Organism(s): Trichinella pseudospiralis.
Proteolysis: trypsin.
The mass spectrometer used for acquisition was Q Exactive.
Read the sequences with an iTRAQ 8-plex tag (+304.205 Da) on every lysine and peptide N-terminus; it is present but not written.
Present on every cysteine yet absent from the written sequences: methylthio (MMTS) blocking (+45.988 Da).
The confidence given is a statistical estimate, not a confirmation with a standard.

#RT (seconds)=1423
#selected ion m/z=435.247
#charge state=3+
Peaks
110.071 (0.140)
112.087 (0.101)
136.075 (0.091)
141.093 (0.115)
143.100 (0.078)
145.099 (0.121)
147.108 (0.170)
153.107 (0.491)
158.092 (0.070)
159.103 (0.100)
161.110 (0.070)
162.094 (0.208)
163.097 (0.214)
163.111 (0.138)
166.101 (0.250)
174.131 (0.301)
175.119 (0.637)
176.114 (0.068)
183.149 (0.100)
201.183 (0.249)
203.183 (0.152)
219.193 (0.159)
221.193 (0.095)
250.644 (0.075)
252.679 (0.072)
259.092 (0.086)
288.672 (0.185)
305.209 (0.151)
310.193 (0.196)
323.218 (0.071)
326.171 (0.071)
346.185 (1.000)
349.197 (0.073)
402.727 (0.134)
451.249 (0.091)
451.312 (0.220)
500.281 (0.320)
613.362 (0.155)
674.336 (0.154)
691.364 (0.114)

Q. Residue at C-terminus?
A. Arginine, i.e. R.

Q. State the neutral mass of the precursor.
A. Subtract 1.00728 from the m/z and multiply the result by 3: 1302.719 Da.

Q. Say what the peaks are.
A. {"imm(R-NH3)": 112.087, "y(1)-NH3": 158.092, "y(1)": 175.119, "y(4)++": 250.644, "b(2)++": 288.672, "tag ion": 305.209, "int(DIP)": 326.171, "b(3)++": 346.185, "b(4)++": 402.727, "b(5)++": 451.249, "y(4)": 500.281, "y(5)": 613.362, "b(3)-NH3": 674.336, "b(3)": 691.364}

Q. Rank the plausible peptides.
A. RDDIPLDR
Conf.: very strong, 98%

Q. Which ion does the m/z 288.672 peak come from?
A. m/z 288.672 is due to b(2)++, that is, the first 2 residues (RD), charge 2+.